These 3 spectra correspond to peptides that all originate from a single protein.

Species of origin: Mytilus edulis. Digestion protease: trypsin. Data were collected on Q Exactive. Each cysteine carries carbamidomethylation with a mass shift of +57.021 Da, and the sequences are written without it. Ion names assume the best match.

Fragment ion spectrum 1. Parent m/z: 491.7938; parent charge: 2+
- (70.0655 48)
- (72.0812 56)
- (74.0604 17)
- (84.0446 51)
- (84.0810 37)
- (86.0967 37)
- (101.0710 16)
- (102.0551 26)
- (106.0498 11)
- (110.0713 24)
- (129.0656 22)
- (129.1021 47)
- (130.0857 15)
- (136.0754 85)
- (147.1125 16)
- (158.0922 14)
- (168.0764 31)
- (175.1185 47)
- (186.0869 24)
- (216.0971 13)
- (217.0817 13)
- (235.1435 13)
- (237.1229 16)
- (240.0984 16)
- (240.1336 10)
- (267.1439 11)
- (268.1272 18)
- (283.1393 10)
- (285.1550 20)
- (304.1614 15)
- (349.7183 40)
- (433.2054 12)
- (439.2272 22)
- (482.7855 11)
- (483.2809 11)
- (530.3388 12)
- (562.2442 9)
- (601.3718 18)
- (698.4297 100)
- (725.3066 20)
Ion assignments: 698.43 is y6, 72.08 is imm. V, 84.04 is imm. Q-NH3, 70.07 is imm. P, 175.12 is y1, 349.72 is y6 2+, 84.08 is imm. K-NH3, 86.10 is imm. L/I, 168.08 is b2-H2O, 186.09 is b2, 285.16 is b3, 601.37 is y5, 268.13 is b3-NH3, 101.07 is a1, 158.09 is a2, 530.34 is y4, 267.14 is b3-H2O, 483.28 is prec-NH3 2+, 482.79 is prec-H2O 2+, 283.14 is internal PAN
Sequence: QGVPANLKR
Conf.: secure

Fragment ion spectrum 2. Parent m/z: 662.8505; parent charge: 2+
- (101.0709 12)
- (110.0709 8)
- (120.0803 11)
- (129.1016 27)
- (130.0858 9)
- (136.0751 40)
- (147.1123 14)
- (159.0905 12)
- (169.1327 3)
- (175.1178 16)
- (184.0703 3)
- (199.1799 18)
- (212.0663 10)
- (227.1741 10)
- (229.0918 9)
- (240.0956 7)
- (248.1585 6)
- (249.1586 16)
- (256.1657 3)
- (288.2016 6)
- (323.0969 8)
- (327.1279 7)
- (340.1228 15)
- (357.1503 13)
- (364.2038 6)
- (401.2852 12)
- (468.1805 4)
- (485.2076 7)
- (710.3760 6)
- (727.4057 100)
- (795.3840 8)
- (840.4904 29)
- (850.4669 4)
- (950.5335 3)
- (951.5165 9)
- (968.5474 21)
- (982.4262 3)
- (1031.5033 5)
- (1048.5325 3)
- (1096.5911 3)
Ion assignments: 727.41 is y6, 840.49 is y7, 968.55 is y8, 199.18 is internal IL-CO, 175.12 is y1, 340.12 is b3-NH3, 357.15 is b3, 401.29 is y3, 101.07 is imm. Q, 212.07 is b2-NH3, 227.17 is internal IL, 229.09 is b2, 951.52 is y8-NH3, 485.21 is b4, 327.13 is internal PND, 710.38 is y6-NH3, 288.20 is y2, 364.20 is y6 2+, 468.18 is b4-NH3, 950.53 is y8-H2O
Sequence: NNQQLPNDILR
Conf.: secure

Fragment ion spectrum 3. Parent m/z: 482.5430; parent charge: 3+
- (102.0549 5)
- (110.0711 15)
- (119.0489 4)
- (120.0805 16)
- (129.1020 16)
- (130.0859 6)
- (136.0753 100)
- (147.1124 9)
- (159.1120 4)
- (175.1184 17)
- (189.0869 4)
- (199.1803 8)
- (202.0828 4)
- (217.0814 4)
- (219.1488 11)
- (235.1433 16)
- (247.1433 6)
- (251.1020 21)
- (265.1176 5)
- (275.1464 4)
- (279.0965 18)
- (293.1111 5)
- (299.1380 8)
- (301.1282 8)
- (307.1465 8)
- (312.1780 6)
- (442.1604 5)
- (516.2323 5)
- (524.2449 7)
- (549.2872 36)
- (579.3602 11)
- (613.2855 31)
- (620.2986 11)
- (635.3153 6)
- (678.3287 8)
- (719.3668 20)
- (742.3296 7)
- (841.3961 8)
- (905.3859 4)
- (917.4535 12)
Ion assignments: 136.08 is imm. Y, 549.29 is y5-CH4SO, 613.29 is y5, 251.10 is internal YD-CO, 279.10 is internal YD, 175.12 is y1, 235.14 is a2, 110.07 is imm. H, 307.15 is y5 2+, 841.40 is y7-CH4SO, 678.33 is y6-CH4SO, 742.33 is y6, 312.18 is y2, 293.11 is internal YE, 442.16 is internal YDY, 516.23 is y4, 102.05 is imm. E, 265.12 is internal YE-CO, 905.39 is y7, 275.15 is y5-CH4SO 2+
Sequence: VYDYYEPGM[Oxidation]HR
Conf.: secure

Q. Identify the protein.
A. CD109 (MEDL_2887, A0A8S3PUP2).